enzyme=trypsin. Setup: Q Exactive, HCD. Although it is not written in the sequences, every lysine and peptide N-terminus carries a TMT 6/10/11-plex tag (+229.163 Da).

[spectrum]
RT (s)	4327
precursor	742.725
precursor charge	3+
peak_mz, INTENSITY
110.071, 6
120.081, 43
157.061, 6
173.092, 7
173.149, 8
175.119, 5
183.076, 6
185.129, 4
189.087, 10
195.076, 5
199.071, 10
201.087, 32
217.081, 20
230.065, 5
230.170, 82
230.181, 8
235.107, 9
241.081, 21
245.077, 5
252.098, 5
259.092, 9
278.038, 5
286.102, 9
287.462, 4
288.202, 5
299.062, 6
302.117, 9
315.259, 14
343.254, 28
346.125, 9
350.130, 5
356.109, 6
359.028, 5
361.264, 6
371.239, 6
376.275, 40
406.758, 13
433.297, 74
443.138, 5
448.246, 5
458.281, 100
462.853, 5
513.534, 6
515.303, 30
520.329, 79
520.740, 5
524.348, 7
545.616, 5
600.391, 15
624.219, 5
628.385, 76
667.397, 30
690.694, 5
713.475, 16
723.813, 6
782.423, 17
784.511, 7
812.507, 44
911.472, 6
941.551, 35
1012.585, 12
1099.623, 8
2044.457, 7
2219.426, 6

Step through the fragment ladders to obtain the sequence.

Precursor neutral mass is 2225.153 Da (m/z 742.725, charge state 3+).

The y ions, taken from the C-terminus, build up from water plus a proton (19.018):
y1 376.275: +357.257 = K(+229.16)
y2 433.297: +57.022 = G
y3 520.329: +87.032 = S
y4 667.397: +147.068 = F
y5 782.423: +115.026 = D
y6 911.472: +129.049 = E
From the end of the y ladder to the whole peptide (MH+): 1314.69 = a stretch that the mass alone does not identify

The b series goes from the N-terminus, and its starting value is a proton (1.007):
b1 343.254: +342.247 = L/I with the terminal +229.16
b2 458.281: +115.027 = a gap consistent with D
b3 515.303: +57.022 = G
b4 628.385: +113.082 = L/I
b6 812.507: +184.122 = possibly A + L/I (order not shown)
b7 941.551: +129.044 = E
b8 1012.585: +71.034 = A
b9 1099.623: +87.038 = S

Joining the ladders at b 1099.623 and y 911.472: 216.07 = possibly D + T, or E + S (order not shown)

Reading, N- to C-terminus: L<gap 115.027>GL<gap 184.122>EAS<gap 216.07>EDFSGK (unresolved stretches are given as masses). L is written for L/I.

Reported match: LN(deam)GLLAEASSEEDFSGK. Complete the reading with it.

Gap 115.027 -> N(deam) (115.027)
Gap 184.122 -> LA (184.121)
Gap 216.07 -> SE (216.075)
The peptide's calculated mass is 2225.147 Da.

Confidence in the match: 99%
Interpreted peaks: 376.275 y(1), 433.297 y(2), 520.329 y(3), 667.397 y(4), 782.423 y(5), 911.472 y(6), 343.254 b(1), 458.281 b(2), 515.303 b(3), 628.385 b(4), 812.507 b(6), 941.551 b(7), 1012.585 b(8), 1099.623 b(9), 315.259 a(1), 600.391 a(4), 784.511 a(6), 173.092 int. AE-CO, 183.076 int. AE-H2O, 185.129 int. LA, 189.087 int. SE-CO, 199.071 int. SE-H2O, 201.087 int. AE, 217.081 int. SE, 235.107 int. FS, 241.081 int. EE-H2O, 245.077 int. ED, 259.092 int. EE, 346.125 int. SEE, 120.081 imm. F, 230.170 tag ion